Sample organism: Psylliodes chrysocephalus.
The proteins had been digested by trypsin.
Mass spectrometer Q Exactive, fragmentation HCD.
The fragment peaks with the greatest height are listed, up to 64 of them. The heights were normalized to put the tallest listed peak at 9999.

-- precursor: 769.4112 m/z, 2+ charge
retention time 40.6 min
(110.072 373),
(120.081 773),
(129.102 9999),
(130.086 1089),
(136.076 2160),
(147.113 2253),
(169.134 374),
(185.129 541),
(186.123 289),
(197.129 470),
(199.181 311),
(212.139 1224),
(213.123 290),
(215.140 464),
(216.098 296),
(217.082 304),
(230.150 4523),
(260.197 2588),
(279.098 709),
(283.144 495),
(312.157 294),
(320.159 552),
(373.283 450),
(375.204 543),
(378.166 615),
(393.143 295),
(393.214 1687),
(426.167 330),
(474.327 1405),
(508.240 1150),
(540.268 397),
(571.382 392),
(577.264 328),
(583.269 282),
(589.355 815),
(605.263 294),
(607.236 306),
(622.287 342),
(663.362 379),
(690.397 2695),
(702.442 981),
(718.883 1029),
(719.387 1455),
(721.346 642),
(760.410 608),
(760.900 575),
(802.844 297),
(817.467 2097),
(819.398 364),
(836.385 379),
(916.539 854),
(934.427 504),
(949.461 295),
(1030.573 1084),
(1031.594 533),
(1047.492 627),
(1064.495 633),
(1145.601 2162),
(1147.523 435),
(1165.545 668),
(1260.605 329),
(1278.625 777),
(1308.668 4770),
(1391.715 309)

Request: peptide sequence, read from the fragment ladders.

The precursor m/z of 769.4112 at charge 2+ translates to a neutral mass of 1536.808 Da.

We read the y series from the C-terminus, starting from water plus a proton (19.018):
y1 147.113: +128.095 = K
y2 260.197: +113.084 = L/I
y3 373.283: +113.086 = L/I
y4 474.327: +101.044 = T
y5 589.355: +115.028 = D
y6 702.442: +113.087 = L/I
y7 817.467: +115.025 = D
y8 916.539: +99.072 = V
y9 1030.573: +114.034 = N
y10 1145.601: +115.028 = D
y11 1308.668: +163.067 = Y
Last y -> MH+ (whole peptide): 229.15 = maybe K + T; order not shown

Starting from a proton (1.007), the b series reads from the N-terminus:
b2 230.150: +229.143 = maybe K + T; order not shown
b3 393.214: +163.064 = Y
b4 508.240: +115.026 = D
b5 622.287: +114.047 = N
b6 721.346: +99.059 = V
b7 836.385: +115.039 = D
b8 949.461: +113.076 = L/I
b9 1064.495: +115.034 = D
b10 1165.545: +101.050 = T
b11 1278.625: +113.080 = L/I
b12 1391.715: +113.090 = L/I
Gap between the last b ion and the whole peptide (MH+, less water): 128.09 = K

From these steps alone: [gap 229.143]YDNVDLDTLLK. L stands for leucine or isoleucine, which have the same mass.

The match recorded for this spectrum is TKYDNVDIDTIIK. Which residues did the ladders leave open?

229.143: TK, 229.143 by calculation
Its calculated mass is 1536.804 Da, and the precursor gives 1536.808.

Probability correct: 99%
Interpreted peaks: 129.10 y1-H2O | 130.09 y1-NH3 | 136.08 imm Y | 147.11 y1 | 197.13 internal TI-H2O | 212.14 b2-H2O | 213.12 b2-NH3 | 215.14 internal TI | 217.08 internal DT | 230.15 b2 | 260.20 y2 | 279.10 internal YD | 373.28 y3 | 375.20 b3-H2O | 393.14 internal YDN | 393.21 b3 | 474.33 y4 | 508.24 b4 | 583.27 b10^2+ | 589.36 y5 | 605.26 b5-NH3 | 622.29 b5 | 702.44 y6 | 718.88 y12^2+ | 719.39 y12^2+ M+1 | 721.35 b6 | 760.41 p-H2O^2+ | 760.90 p-NH3^2+ | 817.47 y7 | 836.39 b7 | 916.54 y8 | 949.46 b8 | 1030.57 y9 | 1064.50 b9 | 1145.60 y10 | 1147.52 b10-H2O | 1165.55 b10 | 1260.61 b11-H2O | 1278.63 b11 | 1308.67 y11 | 1391.72 b12